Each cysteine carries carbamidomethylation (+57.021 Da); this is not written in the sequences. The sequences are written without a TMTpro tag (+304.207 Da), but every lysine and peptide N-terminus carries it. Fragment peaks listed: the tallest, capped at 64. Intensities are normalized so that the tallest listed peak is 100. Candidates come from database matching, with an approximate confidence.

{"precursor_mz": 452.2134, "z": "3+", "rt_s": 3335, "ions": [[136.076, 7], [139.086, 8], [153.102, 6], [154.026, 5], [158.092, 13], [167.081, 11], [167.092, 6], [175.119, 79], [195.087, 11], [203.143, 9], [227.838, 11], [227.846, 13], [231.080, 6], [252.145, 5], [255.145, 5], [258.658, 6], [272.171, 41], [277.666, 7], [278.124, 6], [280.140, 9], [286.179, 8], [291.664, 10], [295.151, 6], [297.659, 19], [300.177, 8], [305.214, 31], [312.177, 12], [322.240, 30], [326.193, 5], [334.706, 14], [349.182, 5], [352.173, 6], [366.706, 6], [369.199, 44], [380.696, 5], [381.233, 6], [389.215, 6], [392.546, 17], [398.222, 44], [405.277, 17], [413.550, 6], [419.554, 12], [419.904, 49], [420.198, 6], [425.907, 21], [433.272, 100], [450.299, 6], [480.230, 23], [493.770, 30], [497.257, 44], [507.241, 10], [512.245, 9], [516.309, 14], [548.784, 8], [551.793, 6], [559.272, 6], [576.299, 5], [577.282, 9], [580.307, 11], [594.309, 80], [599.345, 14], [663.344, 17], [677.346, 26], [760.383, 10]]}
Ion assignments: 175.119 is y1 +R | 312.177 is y2 +H | 369.199 is y3 +G | 497.257 is y4 +Q | 594.309 is y5 +P | 297.659 is y5(2+) | 433.272 is b1 +Q | 580.307 is b2 +M(ox) | 158.092 is y1-NH3 | 295.151 is y2-NH3 | 352.173 is y3-NH3 | 480.230 is y4-NH3 | 577.282 is y5-NH3 | 677.346 is y6-H3PO4 | 516.309 is b2-CH4SO | 663.344 is b3-H3PO4 | 405.277 is a1 | 419.554 is prec-H3PO4(3+) | 167.092 is internal GH-CO | 195.087 is internal GH | 420.198 is internal PQGH | 305.214 is whole tag
Peptide: QM(ox)T(ph)PQGHR [99%]
Chemical formula: C46[13C]7H89N16[15N]2O19PS
Calculated mass: 1353.6185 Da
Mass error: -0.1 ppm
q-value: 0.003
Protein: Inner centromere protein (INCENP, Q9NQS7)
Location: 805-812
Species: Homo sapiens
Measured neutral mass: 1353.618 Da
Peptide ends: one end was not made by the enzyme
Order not shown by the fragments: none

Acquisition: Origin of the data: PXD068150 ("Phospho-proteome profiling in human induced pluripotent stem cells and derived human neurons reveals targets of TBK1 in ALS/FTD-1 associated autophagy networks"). The sample was prepared from Homo sapiens. Conditions of this sample: method: TMTpro 18-plex, Orbitrap HCD MS2. The proteins underwent trypsin digestion. The fragmentation method was HCD.